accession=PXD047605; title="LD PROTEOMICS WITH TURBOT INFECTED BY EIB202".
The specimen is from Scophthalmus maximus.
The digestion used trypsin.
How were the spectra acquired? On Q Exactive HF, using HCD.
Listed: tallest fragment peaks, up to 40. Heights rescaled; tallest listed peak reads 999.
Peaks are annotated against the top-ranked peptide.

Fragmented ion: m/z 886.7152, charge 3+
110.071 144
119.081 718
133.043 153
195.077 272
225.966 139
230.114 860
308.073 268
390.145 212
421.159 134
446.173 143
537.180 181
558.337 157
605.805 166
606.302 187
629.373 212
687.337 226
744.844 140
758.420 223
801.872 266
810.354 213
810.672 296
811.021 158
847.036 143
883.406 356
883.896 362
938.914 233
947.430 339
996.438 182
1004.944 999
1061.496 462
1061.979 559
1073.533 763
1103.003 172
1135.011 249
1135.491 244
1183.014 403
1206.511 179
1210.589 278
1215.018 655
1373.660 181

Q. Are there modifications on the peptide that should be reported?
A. Yes. Modification list: carbamidomethylation on C3 and oxidation on M4.

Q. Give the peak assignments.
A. y5 558.337, y6 629.373, y7 758.420, y9 1073.533, y10 1210.589, y10(2+) 605.805, y11 1373.660, y11(2+) 687.337, y12(2+) 744.844, y13(2+) 801.872, y14(2+) 883.406, y15(2+) 947.430, y16(2+) 1004.944, y17(2+) 1061.496, y18(2+) 1135.011, y19(2+) 1215.018, y19(3+) 810.354, b2 230.114, b3 390.145, b4 537.180, y15-17(2+) 938.914, y16-17(2+) 996.438, y18-64(2+) 1103.003, y19-64(2+) 1183.014, y19-17(2+) 1206.511, C[+57.0215]M[+15.9949] internal 308.073, C[+57.0215]M[+15.9949]I internal 421.159, imm(H) 110.071, imm(C(cam)) 133.043, y10(2+) M+1 606.302

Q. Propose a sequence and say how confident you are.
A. TQC[+57.0215]M[+15.9949]IDQYNDYHWEEAGLNVR
Estimated confidence: almost certain, 99%
Also possible: none